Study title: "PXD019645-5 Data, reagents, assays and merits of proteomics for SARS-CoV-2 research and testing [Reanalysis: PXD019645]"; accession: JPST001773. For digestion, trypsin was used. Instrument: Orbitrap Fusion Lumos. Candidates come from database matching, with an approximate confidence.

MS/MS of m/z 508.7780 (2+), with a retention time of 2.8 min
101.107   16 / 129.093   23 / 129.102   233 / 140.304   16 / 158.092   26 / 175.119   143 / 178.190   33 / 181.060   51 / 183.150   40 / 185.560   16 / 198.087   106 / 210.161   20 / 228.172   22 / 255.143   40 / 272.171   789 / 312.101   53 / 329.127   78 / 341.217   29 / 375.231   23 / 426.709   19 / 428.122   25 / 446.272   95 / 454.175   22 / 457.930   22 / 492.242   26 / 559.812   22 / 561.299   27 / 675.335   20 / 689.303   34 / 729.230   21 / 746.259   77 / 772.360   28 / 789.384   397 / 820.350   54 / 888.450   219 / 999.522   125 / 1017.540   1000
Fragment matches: [(175.12, "y1"), (375.23, "y3"), (446.27, "y4"), (561.30, "y5"), (675.34, "y6"), (789.38, "y7"), (888.45, "y8"), (228.17, "b2"), (158.09, "y1-NH3"), (772.36, "y7-NH3"), (210.16, "b2-H2O"), (101.11, "a1")]
Call: KVNNDASLR, high
Theoretical neutral mass: 1015.5411 Da | Mass error: +0.4 ppm | Share of listed intensity explained: 26% | Cleavages seen: 7 of 8 | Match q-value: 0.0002 | Measured neutral mass: 1015.541 Da